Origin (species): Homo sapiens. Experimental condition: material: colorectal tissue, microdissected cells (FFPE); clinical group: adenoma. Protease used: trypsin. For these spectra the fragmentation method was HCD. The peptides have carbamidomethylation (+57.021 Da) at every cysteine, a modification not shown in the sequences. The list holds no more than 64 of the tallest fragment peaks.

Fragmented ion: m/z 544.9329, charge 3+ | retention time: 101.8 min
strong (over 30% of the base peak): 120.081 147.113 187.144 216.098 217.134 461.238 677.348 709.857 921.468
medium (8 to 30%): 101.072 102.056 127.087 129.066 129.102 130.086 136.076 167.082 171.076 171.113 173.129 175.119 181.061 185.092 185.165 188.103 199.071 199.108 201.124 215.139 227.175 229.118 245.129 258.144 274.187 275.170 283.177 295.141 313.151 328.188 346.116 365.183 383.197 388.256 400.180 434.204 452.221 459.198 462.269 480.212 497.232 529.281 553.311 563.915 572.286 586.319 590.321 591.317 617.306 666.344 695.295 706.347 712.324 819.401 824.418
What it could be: {"TNPSPTNPFSSDLQK": "99%"}
Mods: none | Calculated mass: 1631.7791 Da | Precursor mass error: -1.4 ppm | Protein: Protein numb homolog (NUMB, P49757) | Position in protein: 631-645 | Taxon: Homo sapiens | Neutral mass: 1631.777 Da
Ion assignments: imm Q at 101.072 | imm F at 120.081 | y1-18 at 129.102 | y1-17 at 130.086 | y1 at 147.113 | int(PS-18) at 167.082 | int(PT-28) at 171.113 | int(PS) at 185.092 | a2 at 188.103 | b2-17 at 199.071 | int(PT) at 199.108 | int(DL-28) at 201.124 | b2 at 216.098 | int(PF-28) at 217.134 | int(DL) at 229.118 | int(PF) at 245.129 | y2-17 at 258.144 | y2 at 275.170 | b3-18 at 295.141 | b3 at 313.151 | y3 at 388.256 | b4 at 400.180 | y8^2 at 461.238 | b5-17 at 480.212 | b5 at 497.232 | y5 at 590.321 | y11^2 at 617.306 | y6 at 677.348 | b7-17 at 695.295 | b7 at 712.324 | y7 at 824.418 | y8 at 921.468